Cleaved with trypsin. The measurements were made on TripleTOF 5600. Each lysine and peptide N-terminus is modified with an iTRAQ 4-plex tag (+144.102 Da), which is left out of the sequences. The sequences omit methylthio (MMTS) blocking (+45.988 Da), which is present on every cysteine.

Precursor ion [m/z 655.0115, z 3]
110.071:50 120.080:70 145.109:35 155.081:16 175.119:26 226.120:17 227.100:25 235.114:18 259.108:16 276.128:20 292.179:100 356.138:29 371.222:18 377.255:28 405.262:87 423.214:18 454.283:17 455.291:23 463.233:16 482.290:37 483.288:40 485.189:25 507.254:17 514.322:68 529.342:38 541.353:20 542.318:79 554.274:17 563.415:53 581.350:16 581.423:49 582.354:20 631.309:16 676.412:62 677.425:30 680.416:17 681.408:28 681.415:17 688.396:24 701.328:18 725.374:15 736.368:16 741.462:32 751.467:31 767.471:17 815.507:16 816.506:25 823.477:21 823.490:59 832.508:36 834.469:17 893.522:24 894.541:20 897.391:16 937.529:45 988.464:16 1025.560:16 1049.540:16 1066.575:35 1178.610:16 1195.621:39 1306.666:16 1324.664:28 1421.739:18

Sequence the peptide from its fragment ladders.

Precursor neutral mass is 1962.013 Da (m/z 655.0115, charge state 3+).

y ions, from the C-terminus, starting at water plus a proton (19.018):
y1 175.119: +156.101 = R
y? 529.342: +354.223 = residues not identified by this step
y? 676.412: +147.070 = F
y? 823.477: +147.065 = F
y? 937.529: +114.052 = N
y? 1066.575: +129.046 = E
y? 1195.621: +129.046 = E
y? 1324.664: +129.043 = E
Subtracting the last y ion from MH+: 638.36 = residues not identified by this step

Take a proton (1.007) as the start and read the b series from the N-terminus:
b1 292.179: +291.172 = F with the terminal +144.10
b2 405.262: +113.083 = L/I
b3 542.318: +137.056 = H

Between the cleavages of b 542.318 and y 1324.664, by the precursor mass: 97.05 = P

Partial sequence: FLHPEEENFF[gap 354.223]R. I and L are not distinguished.

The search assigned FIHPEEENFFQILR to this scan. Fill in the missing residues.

QIL accounts for the 354.223 gap (calc. 354.227).
Total: 1962.012 Da calculated, 1962.013 Da from the precursor.

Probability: 99%
Interpreted peaks: 110.071 immonium H | 120.080 immonium F | 145.109 cleaved tag | 175.119 y1 | 292.179 b1 | 405.262 b2 | 485.189 internal PEEE | 514.322 a3 | 529.342 y4 | 542.318 b3 | 676.412 y5 | 823.477 y6 | 937.529 y7 | 1049.540 y8-NH3 | 1066.575 y8 | 1195.621 y9 | 1306.666 y10-H2O | 1324.664 y10